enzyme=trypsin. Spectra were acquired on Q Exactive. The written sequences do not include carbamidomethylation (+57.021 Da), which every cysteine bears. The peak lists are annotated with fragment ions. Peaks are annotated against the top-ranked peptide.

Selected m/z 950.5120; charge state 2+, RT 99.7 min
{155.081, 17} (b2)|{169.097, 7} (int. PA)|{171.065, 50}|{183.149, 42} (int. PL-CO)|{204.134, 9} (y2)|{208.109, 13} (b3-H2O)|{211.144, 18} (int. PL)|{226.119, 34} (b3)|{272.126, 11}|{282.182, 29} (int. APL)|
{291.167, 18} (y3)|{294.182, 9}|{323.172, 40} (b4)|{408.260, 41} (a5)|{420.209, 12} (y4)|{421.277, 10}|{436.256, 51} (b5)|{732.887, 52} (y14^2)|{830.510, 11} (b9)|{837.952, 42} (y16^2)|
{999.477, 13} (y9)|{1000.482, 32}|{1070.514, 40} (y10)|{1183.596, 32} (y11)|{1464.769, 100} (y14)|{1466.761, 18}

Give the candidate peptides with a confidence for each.
GPAPLPLALAHLDVDESGK
Certainty: confident

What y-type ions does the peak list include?
y2, y3, y4, y9, y10, y11, y14 and y16.

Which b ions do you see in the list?
b2, b3, b4, b5 and b9.